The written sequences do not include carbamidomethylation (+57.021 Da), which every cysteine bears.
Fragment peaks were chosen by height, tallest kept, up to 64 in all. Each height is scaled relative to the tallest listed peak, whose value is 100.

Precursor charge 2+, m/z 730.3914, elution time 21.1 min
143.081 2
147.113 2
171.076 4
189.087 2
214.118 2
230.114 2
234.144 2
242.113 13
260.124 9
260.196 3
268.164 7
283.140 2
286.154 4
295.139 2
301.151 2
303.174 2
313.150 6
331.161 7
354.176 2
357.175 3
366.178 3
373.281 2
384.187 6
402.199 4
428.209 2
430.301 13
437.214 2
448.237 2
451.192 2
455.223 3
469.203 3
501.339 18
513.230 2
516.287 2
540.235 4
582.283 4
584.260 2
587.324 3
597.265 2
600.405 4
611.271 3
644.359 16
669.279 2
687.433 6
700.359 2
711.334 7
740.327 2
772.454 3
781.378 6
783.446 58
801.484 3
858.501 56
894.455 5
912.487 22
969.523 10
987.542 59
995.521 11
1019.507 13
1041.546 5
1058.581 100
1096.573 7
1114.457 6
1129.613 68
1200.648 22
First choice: TSAAAAEGNSVAGIIK, probability 0.99
Mods: none
Elemental formula: C61H106N18O23
Monoisotopic mass: 1458.7678 Da
Explained intensity: 67%
Cleavages seen: 14 of 15
From protein: Mitochondrial ATP synthase subunit ASA6 (PPAR00522_LOCUS7081, E6PBK8)
Protein positions: 22-37
Residues whose order the peaks leave open: T1-S2
Fragment ions: y1 +K (147.113) | y2 +I (260.196) | y3 +I (373.281) | y4 +G (430.301) | y5 +A (501.339) | y6 +V (600.405) | y7 +S (687.433) | y8 +N (801.484) | y9 +G (858.501) | y10 +E (987.542) | y11 +A (1058.581) | y12 +A (1129.613) | y13 +A (1200.648) | b2 +TS (189.087) | b3 +A (260.124) | b4 +A (331.161) | b5 +A (402.199) | y10-H2O (969.523) | y11-NH3 (1041.546) | b2-H2O (171.076) | b3-H2O (242.113) | b4-H2O (313.150) | b5-H2O (384.187) | b6-H2O (455.223) | b7-H2O (584.260) | int. AA (143.081) | int. AAA (214.118) | int. SAA (230.114) | int. NSV-H2O (283.140) | int. NSV (301.151)

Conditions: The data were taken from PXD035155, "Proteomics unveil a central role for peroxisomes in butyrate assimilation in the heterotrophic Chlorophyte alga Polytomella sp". Sample origin: Polytomella sp. SAG 198.80. Experimental condition: strain: SAG 198.80; material: cells; medium: HAP medium with acetate (1 gC/L); time: exponential growth phase. Cleaved with trypsin. The peptides were measured on Q Exactive HF.